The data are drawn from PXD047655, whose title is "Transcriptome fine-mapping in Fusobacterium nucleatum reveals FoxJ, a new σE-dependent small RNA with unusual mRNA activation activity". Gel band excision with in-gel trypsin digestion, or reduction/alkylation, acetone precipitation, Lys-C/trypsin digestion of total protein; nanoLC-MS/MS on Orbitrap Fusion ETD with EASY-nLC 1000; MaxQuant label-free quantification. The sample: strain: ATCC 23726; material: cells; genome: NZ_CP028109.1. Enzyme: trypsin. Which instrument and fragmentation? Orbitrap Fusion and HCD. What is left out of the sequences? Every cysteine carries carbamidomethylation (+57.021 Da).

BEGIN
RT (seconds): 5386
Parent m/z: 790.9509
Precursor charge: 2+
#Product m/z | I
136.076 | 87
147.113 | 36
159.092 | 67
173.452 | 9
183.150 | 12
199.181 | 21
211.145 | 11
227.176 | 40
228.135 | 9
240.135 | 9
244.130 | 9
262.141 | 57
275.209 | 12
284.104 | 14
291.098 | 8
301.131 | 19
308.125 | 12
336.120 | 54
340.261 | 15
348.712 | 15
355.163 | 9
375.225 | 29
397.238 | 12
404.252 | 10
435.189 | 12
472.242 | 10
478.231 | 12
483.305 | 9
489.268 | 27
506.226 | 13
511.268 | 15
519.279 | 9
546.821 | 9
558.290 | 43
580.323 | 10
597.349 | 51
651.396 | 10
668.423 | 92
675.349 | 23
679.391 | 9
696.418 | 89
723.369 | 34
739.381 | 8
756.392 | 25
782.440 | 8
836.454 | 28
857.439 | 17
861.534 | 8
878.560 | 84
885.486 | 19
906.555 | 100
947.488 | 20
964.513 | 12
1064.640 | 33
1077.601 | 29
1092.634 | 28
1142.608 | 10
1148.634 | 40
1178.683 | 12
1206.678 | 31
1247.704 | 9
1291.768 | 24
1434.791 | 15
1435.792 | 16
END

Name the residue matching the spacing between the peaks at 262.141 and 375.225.
Gap 113.084: leucine or isoleucine (L/I), residue mass 113.084.

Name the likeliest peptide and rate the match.
RGVAVNVPIWNLDK
Certainty: 99%

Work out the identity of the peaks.
147.113  y1
159.092  W immonium
183.150  PI-CO internal
211.145  PI internal
228.135  NL internal
244.130  y2-H2O
262.141  y2
301.131  WN internal
348.712  b7^2
375.225  y3
397.238  b8^2
472.242  y4-NH3
483.305  b5
489.268  y4
511.268  PIWN internal
546.821  b10^2
580.323  b6-NH3
597.349  b6
668.423  a7
675.349  y5
679.391  b7-NH3
696.418  b7
739.381  PIWNLD internal
782.440  p-NH3^2
878.560  a9
885.486  y7
906.555  b9
1064.640  a10
1092.634  b10
1178.683  a11
1206.678  b11
1434.791  b13
1435.792  b13+i
Probable co-eluting peptide: DGYVALQLGFDEKK [z=2] - y2 275.209, b3 336.120, y3 404.252, b4 435.189, b5 506.226, y4 519.279, y6 723.369, y7 836.454, y8 964.513, y9 1077.601, y10 1148.634, y11 1247.704